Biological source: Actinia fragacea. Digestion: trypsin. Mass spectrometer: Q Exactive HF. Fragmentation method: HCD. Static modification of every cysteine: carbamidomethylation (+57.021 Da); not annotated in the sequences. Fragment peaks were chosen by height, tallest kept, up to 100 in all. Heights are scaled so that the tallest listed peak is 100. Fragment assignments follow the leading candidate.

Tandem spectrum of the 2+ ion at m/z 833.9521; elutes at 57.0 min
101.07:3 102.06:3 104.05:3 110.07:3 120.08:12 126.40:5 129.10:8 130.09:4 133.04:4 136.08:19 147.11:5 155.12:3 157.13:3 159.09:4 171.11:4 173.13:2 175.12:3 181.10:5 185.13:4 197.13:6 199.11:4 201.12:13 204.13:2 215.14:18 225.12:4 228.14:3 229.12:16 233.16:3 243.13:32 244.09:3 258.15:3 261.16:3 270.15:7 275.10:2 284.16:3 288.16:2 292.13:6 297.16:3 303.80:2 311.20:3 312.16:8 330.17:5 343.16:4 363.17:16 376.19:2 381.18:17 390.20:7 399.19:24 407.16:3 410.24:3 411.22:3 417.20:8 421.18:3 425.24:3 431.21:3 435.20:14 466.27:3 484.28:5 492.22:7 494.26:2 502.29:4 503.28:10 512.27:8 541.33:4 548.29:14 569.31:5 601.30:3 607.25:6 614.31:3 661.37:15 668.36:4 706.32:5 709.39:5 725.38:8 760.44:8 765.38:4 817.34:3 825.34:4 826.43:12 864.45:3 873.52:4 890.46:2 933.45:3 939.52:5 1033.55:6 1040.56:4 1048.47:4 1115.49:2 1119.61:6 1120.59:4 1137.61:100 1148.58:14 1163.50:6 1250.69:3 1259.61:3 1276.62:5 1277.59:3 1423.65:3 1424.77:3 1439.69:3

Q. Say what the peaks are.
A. 102.06 [a1], 129.10 [y1-H2O], 130.09 [y1-NH3], 136.08 [immonium Y], 147.11 [y1], 171.11 [int PT-CO], 173.13 [int LS-CO], 181.10 [int PT-H2O], 199.11 [int PT], 201.12 [int LS], 215.14 [a2], 225.12 [b2-H2O], 243.13 [b2], 258.15 [int GSL], 270.15 [int LSS-H2O], 288.16 [int LSS], 312.16 [b3-H2O], 330.17 [b3], 399.19 [b4-H2O], 411.22 [y3], 417.20 [b4], 512.27 [b5-H2O], 569.31 [y11^2+], 668.36 [y6], 725.38 [y7], 826.43 [y8], 939.52 [y9], 1040.56 [y10], 1119.61 [y11-H2O], 1120.59 [y11-NH3], 1137.61 [y11], 1250.69 [y12], 1424.77 [y14]

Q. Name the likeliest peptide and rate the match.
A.
* ELSSIPTITGGSLYTK, 99%
Probably co-isolated: VEYQDCLVLLCQK/2 at m/z 834.41, with 229.12 [b2], 435.20 [y3], 548.29 [y4], 661.37 [y5], 760.44 [y6], 873.52 [y7], 1033.55 [y8], 1148.58 [y9]